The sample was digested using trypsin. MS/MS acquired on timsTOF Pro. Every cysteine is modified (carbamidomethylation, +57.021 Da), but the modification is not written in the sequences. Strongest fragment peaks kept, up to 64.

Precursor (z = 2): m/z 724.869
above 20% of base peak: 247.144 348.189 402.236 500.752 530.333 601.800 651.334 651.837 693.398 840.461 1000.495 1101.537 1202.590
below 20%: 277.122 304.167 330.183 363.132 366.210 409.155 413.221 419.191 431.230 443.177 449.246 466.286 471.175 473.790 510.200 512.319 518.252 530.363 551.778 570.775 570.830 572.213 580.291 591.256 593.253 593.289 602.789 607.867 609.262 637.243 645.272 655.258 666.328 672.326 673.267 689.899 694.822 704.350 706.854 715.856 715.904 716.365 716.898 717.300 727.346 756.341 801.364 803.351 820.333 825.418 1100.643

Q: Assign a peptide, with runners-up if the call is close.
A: FVTTCFYKPTGK
Confidence: 0.99
Runners-up: none in contention

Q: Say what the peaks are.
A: y_4 (402.24), y_10++ (601.80), y_6 (693.40), y_10 (1202.59), y_8 (1000.50), y_5 (530.33), b_2 (247.14), y_9 (1101.54), y_11++ M+1 (651.84), y_11++ (651.33), y_7 (840.46), y_8++ (500.75), b_3 (348.19), b_4-H2O (431.23), internal TTCF (510.20), y_5-H2O (512.32), precursor-NH3++ (716.37), internal TTC (363.13), b_3-H2O (330.18), internal TCF (409.16), b_5-H2O (591.26), precursor-H2O++ (715.86), b_5 (609.26), b_4 (449.25), b_6 (756.34), y_10-NH3++ (593.29)

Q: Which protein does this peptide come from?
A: 5'-AMP-activated protein kinase subunit beta-1 (EDS130_LOCUS17186, A0A815GT98, Adineta ricciae), residues 285 to 296; it is shared, with other genes numbering 4.

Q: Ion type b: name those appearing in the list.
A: b2, b3, b4, b5 and b6.

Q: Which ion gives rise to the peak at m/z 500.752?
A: m/z 500.752 is assigned as y_8++, that is, the last 8 residues (CFYKPTGK), charge 2+.